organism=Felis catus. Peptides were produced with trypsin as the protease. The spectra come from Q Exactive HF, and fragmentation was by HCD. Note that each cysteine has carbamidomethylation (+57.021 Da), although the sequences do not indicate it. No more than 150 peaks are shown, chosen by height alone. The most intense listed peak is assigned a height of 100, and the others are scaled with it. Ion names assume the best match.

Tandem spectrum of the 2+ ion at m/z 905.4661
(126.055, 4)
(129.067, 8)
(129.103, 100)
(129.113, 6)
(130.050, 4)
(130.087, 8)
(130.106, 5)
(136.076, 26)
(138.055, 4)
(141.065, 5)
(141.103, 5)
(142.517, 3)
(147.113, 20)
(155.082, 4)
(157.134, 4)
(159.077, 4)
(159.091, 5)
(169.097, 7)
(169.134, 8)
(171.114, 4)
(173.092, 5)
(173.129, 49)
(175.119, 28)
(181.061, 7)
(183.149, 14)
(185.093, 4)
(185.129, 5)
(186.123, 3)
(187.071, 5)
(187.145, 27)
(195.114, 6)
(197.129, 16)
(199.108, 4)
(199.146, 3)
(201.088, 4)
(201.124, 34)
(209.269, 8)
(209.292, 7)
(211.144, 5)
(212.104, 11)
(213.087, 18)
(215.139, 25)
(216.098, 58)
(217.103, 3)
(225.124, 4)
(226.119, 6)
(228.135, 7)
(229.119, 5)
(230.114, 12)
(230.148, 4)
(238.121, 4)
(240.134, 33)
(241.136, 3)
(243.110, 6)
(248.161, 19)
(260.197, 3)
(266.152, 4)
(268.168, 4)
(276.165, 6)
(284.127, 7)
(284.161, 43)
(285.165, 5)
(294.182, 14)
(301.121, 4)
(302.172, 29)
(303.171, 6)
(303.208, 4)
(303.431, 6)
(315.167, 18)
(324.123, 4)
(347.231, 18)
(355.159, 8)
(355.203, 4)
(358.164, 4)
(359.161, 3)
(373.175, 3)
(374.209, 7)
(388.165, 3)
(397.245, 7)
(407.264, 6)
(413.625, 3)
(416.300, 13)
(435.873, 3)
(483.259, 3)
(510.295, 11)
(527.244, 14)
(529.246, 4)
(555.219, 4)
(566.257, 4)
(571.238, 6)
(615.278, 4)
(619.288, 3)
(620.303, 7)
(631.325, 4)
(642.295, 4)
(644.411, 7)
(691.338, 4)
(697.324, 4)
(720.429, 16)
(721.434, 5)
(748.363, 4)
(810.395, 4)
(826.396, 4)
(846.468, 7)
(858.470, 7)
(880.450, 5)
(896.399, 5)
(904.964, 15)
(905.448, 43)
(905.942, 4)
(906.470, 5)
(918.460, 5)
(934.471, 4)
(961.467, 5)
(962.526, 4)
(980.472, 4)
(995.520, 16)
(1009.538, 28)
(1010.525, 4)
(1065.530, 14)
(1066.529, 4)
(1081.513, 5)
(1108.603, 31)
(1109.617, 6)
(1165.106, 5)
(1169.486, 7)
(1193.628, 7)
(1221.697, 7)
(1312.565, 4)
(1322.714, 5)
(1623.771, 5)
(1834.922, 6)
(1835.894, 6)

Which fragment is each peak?
129.067: b2 | 129.113: imm R | 136.076: imm Y | 175.119: y1 | 212.104: b3-H2O | 230.114: b3 | 359.161: b4 | 416.300: y3 | 571.238: b6-H2O | 644.411: y5 | 846.468: y7 | 1009.538: y8 | 1108.603: y9 | 1221.697: y10

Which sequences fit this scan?
AGTEETIVYSDIDLKR
Confidence: 0.99